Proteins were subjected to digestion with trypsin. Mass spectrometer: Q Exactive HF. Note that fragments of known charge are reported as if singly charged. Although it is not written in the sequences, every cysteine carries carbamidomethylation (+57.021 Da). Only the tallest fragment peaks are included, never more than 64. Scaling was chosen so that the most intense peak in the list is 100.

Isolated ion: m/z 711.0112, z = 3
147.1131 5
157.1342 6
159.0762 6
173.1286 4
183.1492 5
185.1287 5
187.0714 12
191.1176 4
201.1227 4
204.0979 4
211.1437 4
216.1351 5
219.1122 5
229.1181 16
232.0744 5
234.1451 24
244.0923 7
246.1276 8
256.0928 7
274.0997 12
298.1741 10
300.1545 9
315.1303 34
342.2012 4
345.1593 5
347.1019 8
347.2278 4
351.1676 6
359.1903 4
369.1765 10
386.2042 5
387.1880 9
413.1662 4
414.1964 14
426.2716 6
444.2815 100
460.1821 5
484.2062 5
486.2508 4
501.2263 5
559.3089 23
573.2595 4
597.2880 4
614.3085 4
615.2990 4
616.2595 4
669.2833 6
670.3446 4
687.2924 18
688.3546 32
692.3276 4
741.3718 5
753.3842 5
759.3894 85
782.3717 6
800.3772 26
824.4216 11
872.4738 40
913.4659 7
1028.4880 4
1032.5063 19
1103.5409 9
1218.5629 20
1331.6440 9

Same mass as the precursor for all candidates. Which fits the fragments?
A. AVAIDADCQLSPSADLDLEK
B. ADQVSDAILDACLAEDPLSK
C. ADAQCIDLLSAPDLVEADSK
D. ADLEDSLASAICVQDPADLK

B, sequence ADQVSDAILDACLAEDPLSK.

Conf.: very strong
Assignments: 444.2815 [y4], 759.3894 [y7], 872.4738 [y8], 315.1303 [b3], 688.3546 [y6], 800.3772 [b8], 234.1451 [y2], 559.3089 [y5], 1218.5629 [y11], 1032.5063 [y9], 687.2924 [b7], 229.1181 [internal LD], 414.1964 [b4], 187.0714 [b2], 298.1741 [internal PLS], 300.1545 [internal DAI], 387.1880 [internal SDAI], 1103.5409 [y10], 1331.6440 [y12], 347.1019 [internal DAC], 913.4659 [b9], 244.0923 [internal DQ], 159.0762 [a2], 782.3717 [b8-H2O], 669.2833 [b7-H2O], 426.2716 [y4-H2O], 157.1342 [internal AI-CO], 147.1131 [y1], 183.1492 [internal PL-CO], 216.1351 [y2-H2O], 232.0744 [internal AC], 185.1287 [internal AI], 484.2062 [b5-NH3], 501.2263 [b5], 386.2042 [a4], 345.1593 [internal ACL], 741.3718 [y7-H2O], 413.1662 [internal AEDP], 1028.4880 [b10], 211.1437 [internal PL], 670.3446 [y6-H2O], 173.1286 [internal LS-CO], 616.2595 [b6], 347.2278 [y3], 342.2012 [internal ILD], 201.1227 [internal LS]